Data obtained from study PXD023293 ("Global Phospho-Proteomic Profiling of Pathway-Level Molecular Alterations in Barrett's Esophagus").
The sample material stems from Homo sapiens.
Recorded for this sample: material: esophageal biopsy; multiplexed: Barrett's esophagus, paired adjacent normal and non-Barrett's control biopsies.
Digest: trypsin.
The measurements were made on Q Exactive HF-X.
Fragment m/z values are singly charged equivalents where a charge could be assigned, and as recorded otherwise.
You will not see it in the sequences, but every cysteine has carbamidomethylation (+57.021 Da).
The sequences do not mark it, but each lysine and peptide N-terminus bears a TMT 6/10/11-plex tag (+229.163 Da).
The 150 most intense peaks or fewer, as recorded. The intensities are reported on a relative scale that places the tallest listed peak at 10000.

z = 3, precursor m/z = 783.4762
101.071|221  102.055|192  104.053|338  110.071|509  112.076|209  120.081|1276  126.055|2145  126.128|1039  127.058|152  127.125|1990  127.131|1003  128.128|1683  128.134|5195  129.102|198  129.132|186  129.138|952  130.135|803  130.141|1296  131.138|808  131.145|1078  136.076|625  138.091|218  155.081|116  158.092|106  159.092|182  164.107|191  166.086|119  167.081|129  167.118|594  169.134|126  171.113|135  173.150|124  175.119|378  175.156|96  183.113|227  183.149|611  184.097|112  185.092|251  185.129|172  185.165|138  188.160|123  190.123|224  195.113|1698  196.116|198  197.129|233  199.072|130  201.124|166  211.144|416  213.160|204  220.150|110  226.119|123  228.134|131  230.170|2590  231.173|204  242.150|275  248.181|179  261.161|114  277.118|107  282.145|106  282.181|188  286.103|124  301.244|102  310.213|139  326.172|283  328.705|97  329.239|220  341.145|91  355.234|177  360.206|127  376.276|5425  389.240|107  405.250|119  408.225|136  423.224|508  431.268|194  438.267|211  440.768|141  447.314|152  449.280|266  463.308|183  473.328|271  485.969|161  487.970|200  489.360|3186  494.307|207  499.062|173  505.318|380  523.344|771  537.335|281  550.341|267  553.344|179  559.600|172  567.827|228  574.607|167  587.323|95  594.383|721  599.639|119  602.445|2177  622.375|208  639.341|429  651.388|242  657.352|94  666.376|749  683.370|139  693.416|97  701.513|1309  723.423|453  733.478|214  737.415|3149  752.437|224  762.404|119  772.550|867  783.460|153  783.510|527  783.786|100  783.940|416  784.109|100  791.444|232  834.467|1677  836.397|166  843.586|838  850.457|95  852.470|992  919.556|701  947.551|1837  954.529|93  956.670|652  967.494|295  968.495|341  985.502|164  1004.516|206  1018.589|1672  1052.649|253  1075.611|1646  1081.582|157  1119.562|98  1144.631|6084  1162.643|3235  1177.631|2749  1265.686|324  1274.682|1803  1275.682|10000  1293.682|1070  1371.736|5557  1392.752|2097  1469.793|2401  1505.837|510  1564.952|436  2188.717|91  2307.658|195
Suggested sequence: AHVEAPIAGSMVLAAVLLK, probability 0.99
Mods: only the fixed ones
Molecular formula: C102[13C]8H188N24[15N]2O27S
Theoretical neutral mass: 2347.4067 Da
Matched intensity: 65%
Cleavages seen: 17 of 18
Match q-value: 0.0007
Labelled peaks: 102.055 [imm(E)] | 104.053 [imm(M)] | 110.071 [imm(H)] | 126.128 [reporter] | 127.125 [reporter] | 127.131 [reporter] | 128.128 [reporter] | 128.134 [reporter] | 129.132 [reporter] | 129.138 [reporter] | 130.135 [reporter] | 130.141 [reporter] | 131.138 [reporter] | 131.145 [reporter] | 171.113 [int. AV] | 183.149 [int. PI-CO] | 185.129 [int. IA] | 185.165 [int. VL-CO] | 211.144 [int. PI] | 213.160 [int. VL] | 230.170 [intact tag] | 231.173 [intact tag iso1] | 242.150 [int. IAG] | 282.181 [int. API] | 355.234 [int. VLAA] | 360.206 [b5-H2O^2] | 376.276 [y1] | 438.267 [b2] | 489.360 [y2] | 537.335 [b3] | 602.445 [y3] | 666.376 [b4] | 701.513 [y4] | 737.415 [b5] | 772.550 [y5] | 834.467 [b6] | 843.586 [y6] | 919.556 [a7] | 947.551 [b7] | 956.670 [y7] | 1018.589 [b8] | 1075.611 [b9] | 1144.631 [b10-H2O] | 1162.643 [b10] | 1265.686 [a11] | 1275.682 [b11-H2O] | 1293.682 [b11] | 1392.752 [b12] | 1505.837 [b13]